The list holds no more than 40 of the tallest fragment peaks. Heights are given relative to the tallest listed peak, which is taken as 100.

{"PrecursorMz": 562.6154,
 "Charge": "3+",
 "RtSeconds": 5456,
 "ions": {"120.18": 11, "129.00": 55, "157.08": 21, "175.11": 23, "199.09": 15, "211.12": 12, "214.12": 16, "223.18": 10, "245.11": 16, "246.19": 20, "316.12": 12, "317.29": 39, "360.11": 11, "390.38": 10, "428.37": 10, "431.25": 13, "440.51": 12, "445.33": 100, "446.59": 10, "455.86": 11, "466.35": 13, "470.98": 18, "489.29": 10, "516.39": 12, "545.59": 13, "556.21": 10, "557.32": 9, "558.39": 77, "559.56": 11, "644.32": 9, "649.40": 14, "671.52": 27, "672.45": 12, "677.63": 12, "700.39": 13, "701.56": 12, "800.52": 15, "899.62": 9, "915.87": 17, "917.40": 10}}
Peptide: GVDDEALADELLQAAR
Conf.: 0.99
Elemental formula: C70H116N20O28; Theoretical neutral mass: 1684.8268 Da; Bond coverage: 9 of 15; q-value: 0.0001; Protein: TetR family transcriptional regulator (BK022_16135, A0A1S1P5H9); Observed mass: 1684.824 Da
Assigned peaks:
m/z 175.11: y1
m/z 246.19: y2
m/z 317.29: y3
m/z 445.33: y4
m/z 223.18: y4++
m/z 558.39: y5
m/z 671.52: y6
m/z 800.52: y7
m/z 516.39: b5
m/z 700.39: b7
m/z 129.00: a2
m/z 157.08: b2 or y1-H2O
m/z 559.56: y5 isotope
m/z 672.45: y6 isotope

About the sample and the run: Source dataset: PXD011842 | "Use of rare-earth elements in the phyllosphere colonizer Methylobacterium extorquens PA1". The sample was taken from Methylorubrum extorquens PA1. Recorded for this sample: strain: PA1; material: bacterial cells. The enzyme used for digestion was trypsin. For these measurements the instrument was Orbitrap Fusion and fragmentation was done by HCD. Fragment masses are of low resolution, good to about 0.5 m/z.